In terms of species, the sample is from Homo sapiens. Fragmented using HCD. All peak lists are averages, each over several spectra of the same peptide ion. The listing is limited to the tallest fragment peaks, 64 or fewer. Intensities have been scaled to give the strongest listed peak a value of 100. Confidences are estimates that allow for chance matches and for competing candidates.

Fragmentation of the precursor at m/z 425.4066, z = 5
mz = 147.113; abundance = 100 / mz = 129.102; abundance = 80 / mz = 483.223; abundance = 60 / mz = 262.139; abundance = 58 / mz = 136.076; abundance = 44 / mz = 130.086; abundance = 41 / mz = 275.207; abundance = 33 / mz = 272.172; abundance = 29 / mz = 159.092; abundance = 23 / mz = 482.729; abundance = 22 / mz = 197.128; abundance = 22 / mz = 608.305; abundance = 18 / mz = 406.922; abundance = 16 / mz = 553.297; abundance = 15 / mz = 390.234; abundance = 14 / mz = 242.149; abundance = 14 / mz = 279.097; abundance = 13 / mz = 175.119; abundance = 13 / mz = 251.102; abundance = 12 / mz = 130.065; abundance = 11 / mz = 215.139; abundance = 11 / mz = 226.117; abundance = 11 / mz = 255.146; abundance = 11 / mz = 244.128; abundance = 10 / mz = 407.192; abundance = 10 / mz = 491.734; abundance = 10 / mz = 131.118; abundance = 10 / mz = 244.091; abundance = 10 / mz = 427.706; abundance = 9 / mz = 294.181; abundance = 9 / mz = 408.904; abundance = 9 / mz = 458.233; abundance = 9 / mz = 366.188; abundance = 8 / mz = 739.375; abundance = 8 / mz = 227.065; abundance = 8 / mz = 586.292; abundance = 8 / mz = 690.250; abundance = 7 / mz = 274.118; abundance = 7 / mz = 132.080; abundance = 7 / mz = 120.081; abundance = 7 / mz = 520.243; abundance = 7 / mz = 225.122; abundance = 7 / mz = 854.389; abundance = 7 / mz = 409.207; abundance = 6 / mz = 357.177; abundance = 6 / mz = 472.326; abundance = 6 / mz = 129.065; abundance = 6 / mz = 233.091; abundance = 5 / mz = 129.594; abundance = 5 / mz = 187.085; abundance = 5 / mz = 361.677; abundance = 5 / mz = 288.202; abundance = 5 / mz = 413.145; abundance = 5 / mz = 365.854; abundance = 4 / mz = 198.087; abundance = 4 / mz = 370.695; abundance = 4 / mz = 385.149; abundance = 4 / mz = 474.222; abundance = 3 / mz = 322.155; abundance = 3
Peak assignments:
- y1 +K, 147.113
- y2 +K, 275.207
- y3 +D, 390.234
- y4 +Y, 553.297
- y5 +W, 739.375
- y6^2+ +D, 427.706
- y7^2+ +Q, 491.734
- y8^3+ +I, 365.854
- y1-18, 129.102
- y1-17, 130.086
- y2-17^2+, 129.594
- y5-17^2+, 361.677
- y7-18^2+, 482.729
- y7-17^2+, 483.223
- internal IQ, 242.149
- internal EN, 244.091
- internal DK, 244.128
- internal YD-28, 251.102
- internal YD, 279.097
- internal LEN, 357.177
- internal YDK, 407.192
- immonium Y, 136.076
- immonium W, 159.092
Candidate: EANNDLENKIQDWYDKK
Confidence: 99%
Runners-up: none in contention
Molecular formula: C92H139N25O33
Intensity explained: 60%
Protein: Keratin, type I cytoskeletal 9 (KRT9, P35527)
Protein's organism: Homo sapiens
Order taken from the database: E1-K9